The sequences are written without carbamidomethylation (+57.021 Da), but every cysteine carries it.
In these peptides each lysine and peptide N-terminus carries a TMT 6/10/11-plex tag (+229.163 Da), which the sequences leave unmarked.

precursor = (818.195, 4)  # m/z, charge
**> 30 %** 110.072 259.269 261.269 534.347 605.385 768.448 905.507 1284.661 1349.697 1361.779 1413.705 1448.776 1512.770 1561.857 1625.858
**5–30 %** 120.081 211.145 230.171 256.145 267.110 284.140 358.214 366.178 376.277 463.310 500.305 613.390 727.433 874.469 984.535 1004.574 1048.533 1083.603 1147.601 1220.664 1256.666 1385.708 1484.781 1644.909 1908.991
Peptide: GNVINM(ox)SSVHEVIPWPLFVHYAASK
Posterior probability: 0.99
Mods: oxidation on M6
Calculated monoisotopic mass: 3268.7473 Da
Explained intensity: 90%
From protein: Glucose 1-dehydrogenase (gdh, P12310)
Position in protein: 138-162
Taxon: Bacillus subtilis
Order not fixed by the main ion series: G1-V3, P14-W15, P16-F18
Interpreted peaks: 110.072 -> imm H, 120.081 -> imm F, 211.145 -> int(IP), 230.171 -> tag ion, 256.145 -> int(PW-CO), 267.110 -> int(HE), 284.140 -> int(PW), 358.214 -> int(PLF), 366.178 -> int(VHE), 376.277 -> y1, 463.310 -> y2, 500.305 -> b3, 534.347 -> y3, 605.385 -> y4, 613.390 -> b4, 727.433 -> b5, 768.448 -> y5, 874.469 -> b6, 905.507 -> y6, 984.535 -> b8-CH4SO, 1004.574 -> y7, 1048.533 -> b8, 1083.603 -> b9-CH4SO, 1147.601 -> b9, 1220.664 -> b10-CH4SO, 1256.666 -> a10, 1284.661 -> b10, 1361.779 -> y10, 1385.708 -> a11, 1413.705 -> b11, 1448.776 -> b12-CH4SO, 1484.781 -> a12, 1512.770 -> b12, 1561.857 -> b13-CH4SO, 1625.858 -> b13, 1644.909 -> y12, 1908.991 -> b15

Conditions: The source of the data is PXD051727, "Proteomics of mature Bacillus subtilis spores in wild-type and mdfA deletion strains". Biological source: Bacillus subtilis PY79. The study asks how metabolic differentiation during sporulation, which depends on the mdfA (yjbA) gene, affects the proteome of mature Bacillus subtilis spores. Wild-type and mdfA deletion spores were labelled with two TMT10plex tags (129C and 130N), combined, and split into eight high-pH reversed-phase fractions. The sample: strain: PY79; material: mature spores; extract: high pH reversed-phase peptide fraction; fraction: 8. Digestion: trypsin. Spectra from Orbitrap Fusion.